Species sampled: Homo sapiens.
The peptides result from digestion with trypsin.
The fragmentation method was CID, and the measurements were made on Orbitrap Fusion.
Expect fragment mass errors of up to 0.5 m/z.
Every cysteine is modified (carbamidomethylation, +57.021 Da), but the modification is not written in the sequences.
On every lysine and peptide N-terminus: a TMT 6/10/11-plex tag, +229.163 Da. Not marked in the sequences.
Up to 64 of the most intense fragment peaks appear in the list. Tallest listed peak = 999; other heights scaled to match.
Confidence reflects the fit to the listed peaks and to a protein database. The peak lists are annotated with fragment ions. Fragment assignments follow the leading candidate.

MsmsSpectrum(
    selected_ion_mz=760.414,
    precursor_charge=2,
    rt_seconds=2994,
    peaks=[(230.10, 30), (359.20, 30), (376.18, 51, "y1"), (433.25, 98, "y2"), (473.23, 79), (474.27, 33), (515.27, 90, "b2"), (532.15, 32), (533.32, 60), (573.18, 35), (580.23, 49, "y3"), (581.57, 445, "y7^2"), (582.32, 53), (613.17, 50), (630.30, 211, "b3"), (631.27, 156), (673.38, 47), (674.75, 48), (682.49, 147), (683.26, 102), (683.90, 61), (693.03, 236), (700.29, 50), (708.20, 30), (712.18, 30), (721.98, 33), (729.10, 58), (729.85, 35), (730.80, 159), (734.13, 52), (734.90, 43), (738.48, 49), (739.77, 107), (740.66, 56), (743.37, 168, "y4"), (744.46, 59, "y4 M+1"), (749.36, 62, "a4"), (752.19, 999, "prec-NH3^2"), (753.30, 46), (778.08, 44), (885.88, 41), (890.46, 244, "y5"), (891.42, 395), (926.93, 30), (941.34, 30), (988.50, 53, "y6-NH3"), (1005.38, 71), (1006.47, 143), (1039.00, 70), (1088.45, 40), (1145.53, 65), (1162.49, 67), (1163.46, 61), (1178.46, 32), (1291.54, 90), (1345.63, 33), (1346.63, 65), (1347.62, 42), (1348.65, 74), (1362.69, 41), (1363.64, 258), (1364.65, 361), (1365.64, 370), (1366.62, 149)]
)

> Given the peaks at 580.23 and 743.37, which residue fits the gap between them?
The spacing of 163.14 matches tyrosine (Y), whose residue mass is 163.06.

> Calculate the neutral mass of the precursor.
Subtract 1.00728 from the m/z and multiply the result by 2: 1518.813 Da.

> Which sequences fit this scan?
1. ERDFYFGK [90%]

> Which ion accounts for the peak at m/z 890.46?
m/z: 890.46 | Ion: y5 | Description: the last 5 residues (FYFGK), charge 1+

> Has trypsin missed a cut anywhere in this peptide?
Yes, 1: after R2.

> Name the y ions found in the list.
y1, y2, y3, y4, y5 and y7.